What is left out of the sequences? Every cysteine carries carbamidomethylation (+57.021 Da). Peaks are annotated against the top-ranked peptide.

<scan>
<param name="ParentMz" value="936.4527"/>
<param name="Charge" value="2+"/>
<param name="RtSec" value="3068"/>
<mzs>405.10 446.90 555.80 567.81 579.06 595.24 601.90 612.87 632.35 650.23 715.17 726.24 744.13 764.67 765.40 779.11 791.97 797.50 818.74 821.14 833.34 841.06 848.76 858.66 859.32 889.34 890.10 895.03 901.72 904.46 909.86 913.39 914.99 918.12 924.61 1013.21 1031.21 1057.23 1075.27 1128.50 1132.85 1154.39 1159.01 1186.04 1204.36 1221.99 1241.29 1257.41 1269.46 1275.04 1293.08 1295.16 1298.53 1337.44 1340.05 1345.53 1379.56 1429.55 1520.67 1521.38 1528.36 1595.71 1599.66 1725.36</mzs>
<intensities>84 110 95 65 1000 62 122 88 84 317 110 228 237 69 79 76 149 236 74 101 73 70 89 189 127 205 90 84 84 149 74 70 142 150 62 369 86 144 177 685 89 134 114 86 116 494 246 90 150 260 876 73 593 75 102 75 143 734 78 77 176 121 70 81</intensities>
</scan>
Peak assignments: 579.06 is y5, 650.23 is y6, 715.17 is y13^2+, 726.24 is b7-18, 744.13 is b7, 764.67 is y14^2+, 779.11 is y7-18, 821.14 is y15^2+, 841.06 is b8-18, 859.32 is b8, 1013.21 is y9, 1057.23 is b10-18, 1075.27 is b10, 1128.50 is y10, 1204.36 is b11-18, 1241.29 is y11, 1298.53 is y12, 1429.55 is y13, 1521.38 is b14, 1528.36 is y14
Match: ETLVMGLDDTFAPMGFK (0.99)
Chemical formula: C84H130N18O26S2; Calculated mass: 1870.8845 Da; Precursor mass error: +3.4 ppm; Explained intensity: 49%; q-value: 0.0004; Protein: Amino acid ABC transporter substrate-binding protein (PAAT family) (C8U37_101157, A0A2T5IR72); Protein's organism: Trichococcus patagoniensis; Precursor neutral mass: 1870.891 Da; Order not shown by the fragments: E1-T2, D9-T10, P13-M14, G15-K17

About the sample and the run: Sample source (organism): Trichococcus patagoniensis. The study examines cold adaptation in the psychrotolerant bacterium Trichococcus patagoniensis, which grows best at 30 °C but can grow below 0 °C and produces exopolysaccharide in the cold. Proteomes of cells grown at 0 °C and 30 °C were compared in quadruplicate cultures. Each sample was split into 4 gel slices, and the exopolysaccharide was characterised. Experimental condition: strain: DSM 18806T; material: cells; treatment: growth at 30 °C; extract: French press lysate, in-gel tryptic digest; fraction: gel slice c. Enzymatic digestion was performed using trypsin. Tandem mass spectra were obtained on LTQ Orbitrap by means of CID fragmentation. Expect fragment mass errors of up to 0.5 m/z.